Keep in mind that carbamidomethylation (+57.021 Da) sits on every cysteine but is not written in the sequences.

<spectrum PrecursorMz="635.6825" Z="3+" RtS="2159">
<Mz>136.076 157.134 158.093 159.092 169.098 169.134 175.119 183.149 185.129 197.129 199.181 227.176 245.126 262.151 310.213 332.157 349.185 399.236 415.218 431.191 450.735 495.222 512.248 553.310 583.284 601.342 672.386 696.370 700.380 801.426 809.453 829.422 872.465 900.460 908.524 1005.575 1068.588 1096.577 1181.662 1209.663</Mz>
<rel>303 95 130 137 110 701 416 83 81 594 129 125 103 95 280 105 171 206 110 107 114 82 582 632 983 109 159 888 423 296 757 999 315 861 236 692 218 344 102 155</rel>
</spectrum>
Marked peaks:
  136.08 imm Y
  157.13 int. LA-CO
  158.09 y1-NH3
  169.10 int. AP
  169.13 int. PV-CO
  175.12 y1
  185.13 int. LA
  197.13 int. PV
  199.18 int. LL-CO
  227.18 int. LL
  245.13 y2-NH3
  262.15 y2
  310.21 int. PVL
  332.16 y3-NH3
  349.19 y3
  399.24 b3
  415.22 b7++
  431.19 int. PGFE
  450.74 b8++
  495.22 y4-NH3
  512.25 y4
  553.31 b5
  583.28 y5
  672.39 a6
  696.37 y6
  700.38 b6
  801.43 a7
  809.45 y7
  829.42 b7
  872.47 a8
  900.46 b8
  908.52 y8
  1005.58 y9
  1068.59 a10
  1096.58 b10
  1209.66 b11
ID: [Formyl]-RLTPGFEAPVLLAYSSR - 85%
Modified residues: formylation on the N-terminus; Molecular formula: C87H137N23O25; Monoisotopic mass: 1904.0156 Da; Precursor error: +5.3 ppm; Explained intensity: 97%; Bonds covered: 13 of 16; Protein match: Glutamine synthetase (glnA, A0A0K2G9R8); Residues: 320-336; Precursor neutral mass: 1904.026 Da

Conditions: Material from Nitrospira moscoviensis was analysed. Sample details: strain: M-1; genome: NZ_CP011801.1; material: cells; medium: NOB mineral salts medium with nitrite; setting: membrane bioreactor, steady state; extract: membrane protein fraction (DDM solubilised). Digestion was done with trypsin. Spectra from Q Exactive.